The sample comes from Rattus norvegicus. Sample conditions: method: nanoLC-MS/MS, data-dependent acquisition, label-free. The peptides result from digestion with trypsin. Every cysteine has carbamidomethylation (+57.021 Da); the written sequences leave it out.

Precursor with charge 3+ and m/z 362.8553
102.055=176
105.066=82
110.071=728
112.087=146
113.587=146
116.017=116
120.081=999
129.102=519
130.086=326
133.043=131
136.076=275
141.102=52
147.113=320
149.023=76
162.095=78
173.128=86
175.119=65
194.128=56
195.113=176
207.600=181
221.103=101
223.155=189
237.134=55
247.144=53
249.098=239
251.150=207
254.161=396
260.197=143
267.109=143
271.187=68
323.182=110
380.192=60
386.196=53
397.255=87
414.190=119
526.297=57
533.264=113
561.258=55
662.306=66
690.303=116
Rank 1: RPCFEHLK (confidence 99%)
Modifications: only the fixed ones
Elemental formula: C48H75N15O12S
Intensity explained: 79%
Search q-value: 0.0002
Protein: Afamin (Afm, P36953)
Organism: Rattus norvegicus
Order taken from the database: R1-P2
Fragment annotation:
mz,ion
102.055,immonium E
110.071,immonium H
112.087,immonium R-NH3
120.081,immonium F
129.102,y1-H2O
130.086,y1-NH3
133.043,immonium C(cam)
147.113,y1
207.600,b3^2+
223.155,internal-HL-CO
237.134,b2-NH3
249.098,internal-EH-H2O
251.150,internal-HL
254.161,b2
260.197,y2
267.109,internal-EH
380.192,internal-EHL
386.196,a3
397.255,y3
414.190,b3
526.297,y4
533.264,a4
561.258,b4
662.306,a5
690.303,b5